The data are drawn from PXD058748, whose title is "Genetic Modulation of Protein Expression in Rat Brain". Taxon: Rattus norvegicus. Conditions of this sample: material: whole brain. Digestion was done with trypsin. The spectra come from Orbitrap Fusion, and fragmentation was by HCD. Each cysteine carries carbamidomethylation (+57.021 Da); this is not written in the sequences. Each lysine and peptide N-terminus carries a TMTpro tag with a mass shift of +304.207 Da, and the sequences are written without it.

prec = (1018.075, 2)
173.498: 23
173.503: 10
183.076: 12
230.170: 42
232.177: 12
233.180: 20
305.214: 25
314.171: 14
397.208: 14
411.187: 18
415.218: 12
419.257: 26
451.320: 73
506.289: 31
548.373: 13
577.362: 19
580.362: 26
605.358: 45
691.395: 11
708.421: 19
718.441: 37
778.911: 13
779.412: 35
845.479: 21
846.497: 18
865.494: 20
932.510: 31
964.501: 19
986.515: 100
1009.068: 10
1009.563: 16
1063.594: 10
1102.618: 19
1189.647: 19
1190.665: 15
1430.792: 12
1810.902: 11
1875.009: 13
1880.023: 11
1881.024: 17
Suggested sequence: NSVLQSGLSHQEK
Certainty: 0.99
Modified residues: only the fixed ones | Formula: C75[13C]14H149N21[15N]4O28 | Monoisotopic mass: 2034.1355 Da | Share of listed intensity explained: 52% | Cleavages seen: 11 of 12 | Protein's organism: Rattus norvegicus | Neutral mass: 2034.135 Da
Peak assignments:
- 451.32: y1
- 580.36: y2
- 708.42: y3
- 845.48: y4
- 932.51: y5
- 1102.62: y7
- 1189.65: y8
- 1430.79: y10
- 419.26: b1
- 506.29: b2
- 605.36: b3
- 718.44: b4
- 846.50: b5
- 1190.67: b9
- 691.40: y3-NH3
- 577.36: a3
- 1009.07: precursor-H2O++
- 1009.56: precursor-NH3++
- 305.21: tag ion